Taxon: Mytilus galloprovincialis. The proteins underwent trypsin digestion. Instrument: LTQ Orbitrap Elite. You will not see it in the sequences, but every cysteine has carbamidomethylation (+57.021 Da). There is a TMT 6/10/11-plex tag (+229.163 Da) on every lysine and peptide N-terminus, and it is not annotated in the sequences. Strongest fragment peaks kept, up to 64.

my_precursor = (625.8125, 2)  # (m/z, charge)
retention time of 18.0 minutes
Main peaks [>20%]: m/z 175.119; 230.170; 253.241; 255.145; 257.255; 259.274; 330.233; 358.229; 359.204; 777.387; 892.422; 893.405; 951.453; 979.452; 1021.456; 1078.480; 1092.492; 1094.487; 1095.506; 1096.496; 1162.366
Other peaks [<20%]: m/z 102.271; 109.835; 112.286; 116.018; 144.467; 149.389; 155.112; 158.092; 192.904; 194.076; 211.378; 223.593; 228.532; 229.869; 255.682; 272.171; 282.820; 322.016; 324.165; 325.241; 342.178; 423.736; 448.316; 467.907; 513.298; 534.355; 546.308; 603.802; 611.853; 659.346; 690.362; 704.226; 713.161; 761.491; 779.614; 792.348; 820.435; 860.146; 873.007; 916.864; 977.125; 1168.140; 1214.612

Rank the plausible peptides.
QTSSGSDSPR (99%)

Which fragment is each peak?
- y1-NH3, 158.09
- y1, 175.12
- intact tag, 230.17
- y2-NH3, 255.15
- y2, 272.17
- a1, 330.23
- y3-NH3, 342.18
- b1, 358.23
- y3, 359.20
- b3, 546.31
- b5, 690.36
- b6, 777.39
- y8, 792.35
- b7, 892.42
- y9, 893.41
- a8, 951.45
- b8, 979.45

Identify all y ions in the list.
y1, y2, y3, y8 and y9.